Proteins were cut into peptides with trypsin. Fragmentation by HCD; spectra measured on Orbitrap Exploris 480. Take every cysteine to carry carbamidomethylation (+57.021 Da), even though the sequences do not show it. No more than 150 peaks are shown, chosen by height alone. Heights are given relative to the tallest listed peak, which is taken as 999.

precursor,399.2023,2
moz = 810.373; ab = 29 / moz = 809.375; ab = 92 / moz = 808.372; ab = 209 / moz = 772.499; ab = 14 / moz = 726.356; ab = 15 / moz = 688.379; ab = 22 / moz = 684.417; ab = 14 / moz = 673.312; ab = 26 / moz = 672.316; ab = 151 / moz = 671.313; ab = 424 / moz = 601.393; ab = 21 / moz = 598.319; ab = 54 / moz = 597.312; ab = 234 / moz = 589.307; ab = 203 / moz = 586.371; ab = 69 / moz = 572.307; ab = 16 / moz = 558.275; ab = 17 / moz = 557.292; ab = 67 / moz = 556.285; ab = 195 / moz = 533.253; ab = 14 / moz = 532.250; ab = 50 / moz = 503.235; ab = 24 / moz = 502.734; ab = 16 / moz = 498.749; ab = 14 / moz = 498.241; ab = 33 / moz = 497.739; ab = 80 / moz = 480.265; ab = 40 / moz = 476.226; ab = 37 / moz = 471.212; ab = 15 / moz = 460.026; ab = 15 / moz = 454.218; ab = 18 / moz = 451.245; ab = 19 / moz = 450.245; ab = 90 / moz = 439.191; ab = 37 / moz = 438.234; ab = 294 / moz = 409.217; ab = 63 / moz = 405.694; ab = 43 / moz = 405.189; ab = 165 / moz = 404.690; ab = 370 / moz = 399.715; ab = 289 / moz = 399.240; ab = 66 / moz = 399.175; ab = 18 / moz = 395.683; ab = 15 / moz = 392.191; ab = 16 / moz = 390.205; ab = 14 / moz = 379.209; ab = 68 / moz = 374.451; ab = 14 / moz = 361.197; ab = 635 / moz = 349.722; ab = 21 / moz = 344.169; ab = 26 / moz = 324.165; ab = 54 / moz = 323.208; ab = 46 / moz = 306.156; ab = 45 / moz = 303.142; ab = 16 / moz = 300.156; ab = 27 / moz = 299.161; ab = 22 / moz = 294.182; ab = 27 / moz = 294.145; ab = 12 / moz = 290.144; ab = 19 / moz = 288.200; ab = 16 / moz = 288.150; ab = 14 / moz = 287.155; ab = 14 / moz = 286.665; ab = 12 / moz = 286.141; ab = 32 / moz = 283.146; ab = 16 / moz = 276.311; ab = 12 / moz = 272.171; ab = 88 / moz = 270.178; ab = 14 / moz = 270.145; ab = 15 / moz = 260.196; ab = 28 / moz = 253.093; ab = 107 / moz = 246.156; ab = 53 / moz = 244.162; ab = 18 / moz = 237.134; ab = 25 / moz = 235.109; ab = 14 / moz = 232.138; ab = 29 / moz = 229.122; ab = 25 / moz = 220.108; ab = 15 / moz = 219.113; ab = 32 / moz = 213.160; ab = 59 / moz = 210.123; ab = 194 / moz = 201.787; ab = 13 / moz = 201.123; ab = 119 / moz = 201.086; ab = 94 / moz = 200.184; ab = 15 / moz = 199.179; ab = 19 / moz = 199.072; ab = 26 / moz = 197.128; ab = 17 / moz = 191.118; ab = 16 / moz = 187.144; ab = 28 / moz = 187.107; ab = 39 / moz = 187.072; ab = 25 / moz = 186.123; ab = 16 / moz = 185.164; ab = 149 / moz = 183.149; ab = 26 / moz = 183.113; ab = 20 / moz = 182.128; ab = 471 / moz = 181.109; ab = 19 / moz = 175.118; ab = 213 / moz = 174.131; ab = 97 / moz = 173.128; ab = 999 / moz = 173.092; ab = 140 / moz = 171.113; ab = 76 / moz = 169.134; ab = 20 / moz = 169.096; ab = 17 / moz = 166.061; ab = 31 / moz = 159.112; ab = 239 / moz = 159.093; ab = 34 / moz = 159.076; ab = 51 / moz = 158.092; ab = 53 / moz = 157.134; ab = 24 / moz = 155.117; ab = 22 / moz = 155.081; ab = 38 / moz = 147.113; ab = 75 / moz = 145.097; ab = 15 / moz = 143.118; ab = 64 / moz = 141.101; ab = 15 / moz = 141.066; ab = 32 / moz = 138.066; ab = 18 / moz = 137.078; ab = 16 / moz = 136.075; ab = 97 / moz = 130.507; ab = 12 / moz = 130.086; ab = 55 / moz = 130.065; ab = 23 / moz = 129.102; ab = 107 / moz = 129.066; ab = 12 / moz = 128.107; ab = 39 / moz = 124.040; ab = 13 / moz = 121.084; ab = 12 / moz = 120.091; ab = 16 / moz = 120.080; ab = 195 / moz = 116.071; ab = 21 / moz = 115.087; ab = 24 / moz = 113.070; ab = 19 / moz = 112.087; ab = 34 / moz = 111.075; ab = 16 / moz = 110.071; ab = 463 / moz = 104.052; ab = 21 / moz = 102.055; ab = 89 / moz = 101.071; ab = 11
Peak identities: immonium E (102.055) | immonium R-NH3 (112.087) | immonium F (120.080) | immonium F iso1 (121.084) | y1-NH3 (158.092) | a2 (173.092) | y1 (175.118) | b2 (201.086) | y2 (232.138) | y5^2 (299.161) | y3-H2O (361.197) | y3 (379.209) | y4 (450.245) | y4 iso1 (451.245) | y5 (597.312) | y5 iso1 (598.319) | y6 (726.356)
Possible identities:
1. AEFAFGR (confidence 0.90)
PTMs: none
Calculated monoisotopic mass: 796.3868 Da
Error: +4.1 ppm
Explained intensity: 19%
Backbone bonds with an ion: 6 of 6
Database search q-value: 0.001
Measured neutral mass: 796.390 Da
Stretches of unproven order: none
Further peaks fit a co-eluting peptide: SLSVHDFYAR [z=3] - b2 (201.123) | y2 (246.156) | y3 (409.217) | y4 (556.285) | y5 (671.313) | y6 (808.372)